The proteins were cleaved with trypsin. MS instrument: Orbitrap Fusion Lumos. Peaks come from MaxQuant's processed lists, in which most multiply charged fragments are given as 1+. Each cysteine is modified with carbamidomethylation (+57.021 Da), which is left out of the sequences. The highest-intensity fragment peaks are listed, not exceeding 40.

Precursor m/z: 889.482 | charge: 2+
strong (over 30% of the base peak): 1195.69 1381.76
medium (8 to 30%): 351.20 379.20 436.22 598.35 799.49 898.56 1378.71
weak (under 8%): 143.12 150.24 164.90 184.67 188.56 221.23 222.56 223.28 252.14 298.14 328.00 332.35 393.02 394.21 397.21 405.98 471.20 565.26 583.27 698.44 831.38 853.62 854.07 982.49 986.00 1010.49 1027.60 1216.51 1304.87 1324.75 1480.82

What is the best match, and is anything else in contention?
EPAVGEPAEVTTTVLVR[Label:13C(6)15N(4)] - 0.99

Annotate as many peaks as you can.
y6 at 698.44, y7 at 799.49, y8 at 898.56, y9 at 1027.60, y11 at 1195.69, y11++ at 598.35, y13 at 1381.76, y14 at 1480.82, b3 at 298.14, b4 at 397.21, b6 at 583.27, b4-H2O at 379.20, b5-H2O at 436.22, b6-H2O at 565.26